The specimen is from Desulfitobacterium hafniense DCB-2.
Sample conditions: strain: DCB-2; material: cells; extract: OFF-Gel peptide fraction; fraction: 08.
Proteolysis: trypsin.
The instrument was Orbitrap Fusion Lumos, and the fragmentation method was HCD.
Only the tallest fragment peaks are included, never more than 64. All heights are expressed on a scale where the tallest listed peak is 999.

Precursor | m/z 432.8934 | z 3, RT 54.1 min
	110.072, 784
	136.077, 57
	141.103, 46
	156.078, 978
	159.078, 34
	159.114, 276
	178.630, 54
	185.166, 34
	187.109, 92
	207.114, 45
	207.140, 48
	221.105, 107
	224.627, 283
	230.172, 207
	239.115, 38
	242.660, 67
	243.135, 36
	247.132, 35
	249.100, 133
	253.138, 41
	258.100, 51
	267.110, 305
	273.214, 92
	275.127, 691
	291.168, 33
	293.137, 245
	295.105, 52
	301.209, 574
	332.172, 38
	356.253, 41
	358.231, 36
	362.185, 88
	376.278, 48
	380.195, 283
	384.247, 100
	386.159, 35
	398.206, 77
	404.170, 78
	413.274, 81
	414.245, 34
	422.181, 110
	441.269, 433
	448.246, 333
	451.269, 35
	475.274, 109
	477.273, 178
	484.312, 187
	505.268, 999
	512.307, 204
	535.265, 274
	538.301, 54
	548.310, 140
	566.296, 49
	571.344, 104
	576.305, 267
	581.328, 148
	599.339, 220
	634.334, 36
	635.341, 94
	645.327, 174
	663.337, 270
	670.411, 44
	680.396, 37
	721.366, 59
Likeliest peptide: [TMT6plex]-AM[Oxidation]GASVLEHH [confident, 99%]
Chemical formula: C52[13C]4H90N15[15N]O17S; Calculated monoisotopic mass: 1295.6495 Da; Share of listed intensity explained: 81%; Bonds covered: 9 of 9; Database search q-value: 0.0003; Source protein: CRISPR-associated helicase Cas3 (Dhaf_3933, B8FSG0); Position in protein: 328-337; Cleavage: one end was not made by the enzyme
Fragment ions: y1 = 156.078 | y2 = 293.137 | y3 = 422.181 | y4 = 535.265 | y5 = 634.334 | y6 = 721.366 | b1 = 301.209 | b2 = 448.246 | b3 = 505.268 | b4 = 576.305 | b5 = 663.337 | y2-H2O = 275.127 | y3-H2O = 404.170 | b2-CH4SO = 384.247 | b3-CH4SO = 441.269 | b4-CH4SO = 512.307 | b5-CH4SO = 599.339 | b5-H2O = 645.327 | a1 = 273.214 | a3 = 477.273 | a4 = 548.310 | a5 = 635.341 | AS internal = 159.078 | SV-CO internal = 159.114 | SV internal = 187.109 | EH-CO internal = 239.115 | LE internal = 243.135 | EH-H2O internal = 249.100 | EH internal = 267.110 | LEH-H2O internal = 362.185 | LEH internal = 380.195 | immonium H = 110.072 | intact tag = 230.172